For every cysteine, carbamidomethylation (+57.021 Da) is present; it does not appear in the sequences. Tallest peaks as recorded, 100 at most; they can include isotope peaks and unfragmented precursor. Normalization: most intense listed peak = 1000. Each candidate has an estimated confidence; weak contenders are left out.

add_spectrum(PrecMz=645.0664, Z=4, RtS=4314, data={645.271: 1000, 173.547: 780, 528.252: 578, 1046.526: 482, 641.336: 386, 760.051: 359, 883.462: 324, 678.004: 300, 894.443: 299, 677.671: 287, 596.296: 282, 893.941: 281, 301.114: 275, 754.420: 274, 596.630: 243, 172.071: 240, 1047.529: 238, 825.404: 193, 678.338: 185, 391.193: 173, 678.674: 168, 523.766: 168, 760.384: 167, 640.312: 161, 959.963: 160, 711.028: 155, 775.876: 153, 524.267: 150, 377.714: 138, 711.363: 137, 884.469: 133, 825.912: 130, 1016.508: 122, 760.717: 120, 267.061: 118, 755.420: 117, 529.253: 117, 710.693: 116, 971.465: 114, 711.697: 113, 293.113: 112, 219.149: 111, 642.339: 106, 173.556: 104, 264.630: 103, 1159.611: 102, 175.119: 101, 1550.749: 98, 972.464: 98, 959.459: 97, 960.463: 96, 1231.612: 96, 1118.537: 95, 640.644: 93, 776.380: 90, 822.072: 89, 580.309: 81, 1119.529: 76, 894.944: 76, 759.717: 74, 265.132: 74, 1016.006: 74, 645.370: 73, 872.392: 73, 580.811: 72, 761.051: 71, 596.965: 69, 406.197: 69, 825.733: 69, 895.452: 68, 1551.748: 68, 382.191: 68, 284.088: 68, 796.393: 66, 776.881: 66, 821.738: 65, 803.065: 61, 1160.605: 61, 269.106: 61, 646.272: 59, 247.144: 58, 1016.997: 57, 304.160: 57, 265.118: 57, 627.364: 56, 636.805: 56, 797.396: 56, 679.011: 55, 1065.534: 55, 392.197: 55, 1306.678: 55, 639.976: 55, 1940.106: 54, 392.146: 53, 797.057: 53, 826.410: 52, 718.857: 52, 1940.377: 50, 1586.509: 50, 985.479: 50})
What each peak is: b(2)+ = 172.07, y(1)+ = 175.12, internal-FV-CO = 219.15, internal-FV = 247.14, y(4)++ = 264.63, internal-YE-CO = 265.12, y(4)++ iso1 = 265.13, internal-MH = 269.11, b(3)-NH3+ = 284.09, internal-YE = 293.11, b(3)+ = 301.11, y(2)+ = 304.16, y(6)++ = 377.71, internal-LMH = 382.19, y(3)+ = 391.19, internal-DEF = 392.15, y(3)+ iso1 = 392.20, internal-IYE = 406.20, y(8)++ = 523.77, y(8)++ iso1 = 524.27, y(4)+ = 528.25, y(4)+ iso1 = 529.25, y(9)++ = 580.31, y(9)++ iso1 = 580.81, y(14)+++ = 596.30, y(14)+++ iso1 = 596.63, y(14)+++ iso2 = 596.97, y(15)+++ = 639.98, y(5)+ = 641.34, y(5)+ iso1 = 642.34, y(16)+++ = 677.67, y(16)+++ iso1 = 678.00, y(16)+++ iso2 = 678.34, y(16)+++ iso3 = 678.67, y(17)+++ = 710.69, y(17)+++ iso1 = 711.03, y(17)+++ iso2 = 711.36, y(17)+++ iso3 = 711.70, y(6)+ = 754.42, y(6)+ iso1 = 755.42, y(18)+++ = 759.72, y(12)++ = 775.88, y(12)++ iso1 = 776.38, y(12)++ iso2 = 776.88, y(20)+++ = 821.74, y(20)+++ iso1 = 822.07, y(13)++ = 825.40, y(13)++ iso1 = 825.91, y(13)++ iso2 = 826.41, y(7)+ = 883.46, y(7)+ iso1 = 884.47, y(14)++ = 893.94, y(14)++ iso1 = 894.44, y(14)++ iso2 = 894.94, y(14)++ iso3 = 895.45, y(15)++ = 959.46, b(16)-H2O++ = 959.96, b(16)-H2O++ iso1 = 960.46, y(16)++ = 1016.01, y(16)++ iso1 = 1016.51, b(17)-NH3++ = 1017.00, y(8)+ = 1046.53, y(8)+ iso1 = 1047.53, y(17)++ = 1065.53, y(9)+ = 1159.61, y(9)+ iso1 = 1160.61, y(10)+ = 1306.68, y(12)+ = 1550.75, y(12)+ iso1 = 1551.75
Sequence: NGEFVLMHVDEFIYELLHSER
Estimated confidence: firm, 99%
Modifications: none
Monoisotopic mass: 2576.2370 Da
Share of listed intensity explained: 69%
Cleavages seen: 19 of 20
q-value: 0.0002
Precursor neutral mass: 2576.236 Da
Order taken from the database: D10-E11

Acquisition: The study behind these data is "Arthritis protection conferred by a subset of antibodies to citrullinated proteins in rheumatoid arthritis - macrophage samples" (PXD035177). The sample was taken from Mus musculus. The study tests whether monoclonal anti-citrullinated protein antibodies from rheumatoid arthritis patients are pathogenic or protective in mouse arthritis models. For this dataset, proteins from LPS-stimulated mouse macrophages were immunoprecipitated with biotinylated monoclonal antibodies (E4, the L2 antibody and the E4 mutant) to compare which proteins each antibody binds. Experimental condition: material: macrophage protein extract; treatment: LPS stimulation overnight; dose: 500 ng/ml LPS; extract: immunoprecipitation with biotinylated monoclonal antibody. The enzyme used for digestion was trypsin. How were the spectra acquired? On Orbitrap Fusion Lumos, using HCD.